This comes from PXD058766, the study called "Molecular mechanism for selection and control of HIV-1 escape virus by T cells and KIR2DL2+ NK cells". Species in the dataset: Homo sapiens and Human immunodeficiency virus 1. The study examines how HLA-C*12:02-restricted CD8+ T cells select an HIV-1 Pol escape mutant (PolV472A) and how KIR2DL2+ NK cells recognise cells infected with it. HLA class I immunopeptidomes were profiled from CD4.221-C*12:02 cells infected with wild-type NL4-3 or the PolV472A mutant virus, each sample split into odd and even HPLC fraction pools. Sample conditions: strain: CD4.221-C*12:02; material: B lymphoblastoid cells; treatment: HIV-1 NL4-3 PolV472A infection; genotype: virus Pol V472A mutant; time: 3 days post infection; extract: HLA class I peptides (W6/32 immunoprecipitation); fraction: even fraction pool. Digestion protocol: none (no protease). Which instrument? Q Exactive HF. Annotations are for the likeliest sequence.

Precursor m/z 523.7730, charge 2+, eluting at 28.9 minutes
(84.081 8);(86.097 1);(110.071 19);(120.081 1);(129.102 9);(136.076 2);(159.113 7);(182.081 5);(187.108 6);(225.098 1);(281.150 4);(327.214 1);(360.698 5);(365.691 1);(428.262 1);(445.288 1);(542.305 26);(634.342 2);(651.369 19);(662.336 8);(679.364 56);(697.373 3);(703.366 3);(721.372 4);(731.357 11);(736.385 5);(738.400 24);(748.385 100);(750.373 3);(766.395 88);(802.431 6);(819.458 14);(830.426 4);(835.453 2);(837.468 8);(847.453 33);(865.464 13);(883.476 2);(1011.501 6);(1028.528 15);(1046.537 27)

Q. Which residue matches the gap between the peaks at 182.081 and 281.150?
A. The step is 99.069; valine (V) has residue mass 99.068 and matches it.

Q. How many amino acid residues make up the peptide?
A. The peptide is 9 residues long.

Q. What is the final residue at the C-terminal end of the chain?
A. Tyrosine, i.e. Y.

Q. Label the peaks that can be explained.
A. 182.08 (y1 +Y) | 281.15 (y2 +V) | 327.21 (b3 +RAV) | 428.26 (b4 +T) | 542.31 (b5 +N) | 679.36 (b6 +H) | 766.40 (b7 +S) | 865.46 (b8 +V) | 662.34 (b6-17) | 748.39 (b7-18) | 847.45 (b8-18) | 651.37 (a6) | 738.40 (a7) | 837.47 (a8) | 1046.54 (precursor) | 159.11 (int(SV-28)) | 187.11 (int(SV)) | 225.10 (int(HS)) | 110.07 (immonium H) | 136.08 (immonium Y)

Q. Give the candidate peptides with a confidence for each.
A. RAVTNHSVY, probability 95%

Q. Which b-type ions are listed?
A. b3, b4, b5, b6, b7 and b8.